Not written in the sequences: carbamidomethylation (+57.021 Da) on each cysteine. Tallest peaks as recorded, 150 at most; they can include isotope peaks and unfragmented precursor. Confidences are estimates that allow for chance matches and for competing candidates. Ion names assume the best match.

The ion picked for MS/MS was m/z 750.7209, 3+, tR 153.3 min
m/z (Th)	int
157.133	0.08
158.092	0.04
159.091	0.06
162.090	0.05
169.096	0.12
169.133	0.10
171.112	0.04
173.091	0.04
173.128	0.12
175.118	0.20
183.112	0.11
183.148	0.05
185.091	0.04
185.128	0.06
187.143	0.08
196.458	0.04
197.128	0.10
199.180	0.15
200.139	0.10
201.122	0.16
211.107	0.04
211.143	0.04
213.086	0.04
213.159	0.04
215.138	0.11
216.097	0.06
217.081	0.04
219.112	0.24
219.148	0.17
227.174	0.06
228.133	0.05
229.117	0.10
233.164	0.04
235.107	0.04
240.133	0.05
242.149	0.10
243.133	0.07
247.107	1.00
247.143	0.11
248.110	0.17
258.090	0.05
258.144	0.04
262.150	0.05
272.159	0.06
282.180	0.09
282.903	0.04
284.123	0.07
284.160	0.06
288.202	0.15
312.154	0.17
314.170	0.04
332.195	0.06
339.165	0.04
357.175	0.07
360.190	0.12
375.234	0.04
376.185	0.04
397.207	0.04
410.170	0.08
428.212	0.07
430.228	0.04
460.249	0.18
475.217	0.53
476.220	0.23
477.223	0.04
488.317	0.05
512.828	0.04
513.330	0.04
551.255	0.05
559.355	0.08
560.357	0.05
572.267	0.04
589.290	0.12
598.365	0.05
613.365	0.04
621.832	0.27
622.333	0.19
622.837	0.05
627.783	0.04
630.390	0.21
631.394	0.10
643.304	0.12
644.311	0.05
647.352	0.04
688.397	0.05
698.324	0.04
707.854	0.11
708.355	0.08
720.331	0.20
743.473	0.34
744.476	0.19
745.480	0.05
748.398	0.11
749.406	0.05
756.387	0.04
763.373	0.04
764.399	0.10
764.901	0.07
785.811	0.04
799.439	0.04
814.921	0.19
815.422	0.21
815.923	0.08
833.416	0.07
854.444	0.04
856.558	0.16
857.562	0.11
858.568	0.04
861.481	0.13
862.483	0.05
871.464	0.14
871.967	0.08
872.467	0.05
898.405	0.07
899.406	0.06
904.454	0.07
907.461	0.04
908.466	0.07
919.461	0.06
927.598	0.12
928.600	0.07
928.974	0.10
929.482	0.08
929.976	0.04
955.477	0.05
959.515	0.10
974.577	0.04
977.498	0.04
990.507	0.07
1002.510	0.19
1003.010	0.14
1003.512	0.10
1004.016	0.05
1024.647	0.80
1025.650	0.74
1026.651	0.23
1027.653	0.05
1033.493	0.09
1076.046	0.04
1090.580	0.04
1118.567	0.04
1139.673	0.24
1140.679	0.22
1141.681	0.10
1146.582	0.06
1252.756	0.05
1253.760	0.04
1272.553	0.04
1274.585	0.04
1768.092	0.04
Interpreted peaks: 175.12 = y1 +R | 288.20 = y2 +L | 339.17 = y5(2+) +EME | 621.83 = y11(2+) | 707.85 = y13(2+) +GD | 764.40 = y14(2+) +I | 814.92 = y15(2+) +T | 871.46 = y16(2+) +I | 928.97 = y17(2+) +D | 1002.51 = y18(2+) +F | 1076.05 = y19(2+) +F | 247.14 = b2 +VF | 158.09 = y1-NH3 | 219.15 = a2 | 622.33 = y11(2+) M+1 | 622.84 = y11(2+) M+2 | 708.36 = y13(2+) M+1 | 764.90 = y14(2+) M+1 | 815.42 = y15(2+) M+1 | 815.92 = y15(2+) M+2 | 871.97 = y16(2+) M+1 | 872.47 = y16(2+) M+2 | 929.48 = y17(2+) M+1 | 1003.01 = y18(2+) M+1 | 1003.51 = y18(2+) M+2 | 1004.02 = y18(2+) M+3
Top candidate: VFFDITIGDAPAGRIEMELR - 0.99
Mods: none; Formula: C101H160N26O30S; Intensity explained: 20%; Bond coverage: 11 of 19; From protein: Peptidyl-prolyl cis-trans isomerase (LOC115592636, A0A671YKH6); Protein positions: 6-25; Measured neutral mass: 2249.141 Da; Order not shown by the fragments: G8-D9, A10-I15, E16-E18

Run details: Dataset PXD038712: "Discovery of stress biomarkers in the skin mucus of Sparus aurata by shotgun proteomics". Sampled organism(s): Sparus aurata. Conditions of this sample: material: skin mucus; treatment: hypoxia. Digestion: trypsin. MS used: Q Exactive.